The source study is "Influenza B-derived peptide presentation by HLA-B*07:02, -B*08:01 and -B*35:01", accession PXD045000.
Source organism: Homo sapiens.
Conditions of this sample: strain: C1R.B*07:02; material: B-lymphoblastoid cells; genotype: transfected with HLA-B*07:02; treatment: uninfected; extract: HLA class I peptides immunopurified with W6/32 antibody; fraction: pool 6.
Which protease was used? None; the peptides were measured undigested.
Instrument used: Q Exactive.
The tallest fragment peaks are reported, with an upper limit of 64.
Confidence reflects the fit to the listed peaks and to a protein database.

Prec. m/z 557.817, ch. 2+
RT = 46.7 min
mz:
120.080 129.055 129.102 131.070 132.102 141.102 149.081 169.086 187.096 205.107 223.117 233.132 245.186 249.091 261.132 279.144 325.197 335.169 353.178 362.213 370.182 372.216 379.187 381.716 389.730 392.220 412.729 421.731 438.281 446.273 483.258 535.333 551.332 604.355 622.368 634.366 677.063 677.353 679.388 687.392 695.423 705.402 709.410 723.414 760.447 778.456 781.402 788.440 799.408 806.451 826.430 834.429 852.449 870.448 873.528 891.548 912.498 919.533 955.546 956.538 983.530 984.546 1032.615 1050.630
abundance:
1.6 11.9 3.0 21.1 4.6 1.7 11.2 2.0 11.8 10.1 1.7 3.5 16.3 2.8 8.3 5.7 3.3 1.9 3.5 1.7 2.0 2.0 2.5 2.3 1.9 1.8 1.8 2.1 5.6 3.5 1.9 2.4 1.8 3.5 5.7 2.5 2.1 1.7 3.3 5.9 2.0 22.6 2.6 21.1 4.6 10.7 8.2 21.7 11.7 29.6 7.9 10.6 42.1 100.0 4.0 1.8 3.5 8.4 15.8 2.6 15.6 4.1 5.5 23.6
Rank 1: APRLPSTM(+15.99)LL 0.99
Modified residues: oxidation on M8
Chemical formula: C49H87N13O14S
Monoisotopic mass: 1113.6216 Da
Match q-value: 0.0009
Protein's organism: Homo sapiens
Order not shown by the fragments: A1-R3
Assigned peaks:
* 870.448 = b8
* 806.451 = b8-64
* 705.402 = b7-18
* 723.414 = b7
* 245.186 = y2
* 983.530 = b9
* 919.533 = b9-64
* 622.368 = b6
* 438.281 = b4
* 132.102 = y1
* 604.355 = b6-18
* 325.197 = b3
* 249.091 = int. TM(+15.99)
* 535.333 = b5
* 695.423 = a7
* 392.220 = y3
* 551.332 = int. PRLPS
* 141.102 = a2
* 677.353 = y6
* 362.213 = b7^2